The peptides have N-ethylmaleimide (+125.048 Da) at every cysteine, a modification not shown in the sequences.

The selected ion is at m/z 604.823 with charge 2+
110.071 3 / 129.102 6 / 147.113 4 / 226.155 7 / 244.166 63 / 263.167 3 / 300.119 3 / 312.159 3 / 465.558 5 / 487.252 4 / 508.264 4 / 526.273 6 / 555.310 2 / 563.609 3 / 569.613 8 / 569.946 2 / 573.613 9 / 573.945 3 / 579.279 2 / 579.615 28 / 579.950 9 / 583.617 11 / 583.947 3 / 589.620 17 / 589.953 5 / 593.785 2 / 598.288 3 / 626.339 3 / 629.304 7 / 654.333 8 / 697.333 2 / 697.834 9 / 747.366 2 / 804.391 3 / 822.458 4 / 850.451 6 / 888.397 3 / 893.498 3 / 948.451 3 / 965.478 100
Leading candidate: RGGAPGSAPVDPK, 0.90
Mods: none | Formula: C51H85N17O17 | Theoretical neutral mass: 1207.6309 Da | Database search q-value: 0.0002 | Measured neutral mass: 1207.631 Da
Fragment matches:
147.113,y1
244.166,y2
555.310,y5
654.333,b8
850.451,b10
965.478,b11
129.102,y1-H2O
226.155,y2-H2O
948.451,b11-NH3
626.339,a8
822.458,a10

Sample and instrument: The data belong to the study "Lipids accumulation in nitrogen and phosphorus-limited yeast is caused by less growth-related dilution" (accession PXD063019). Species listed for the study: Yarrowia lipolytica and Rhodotorula toruloides. Digestion of the proteins employed trypsin. Fragmentation method: HCD.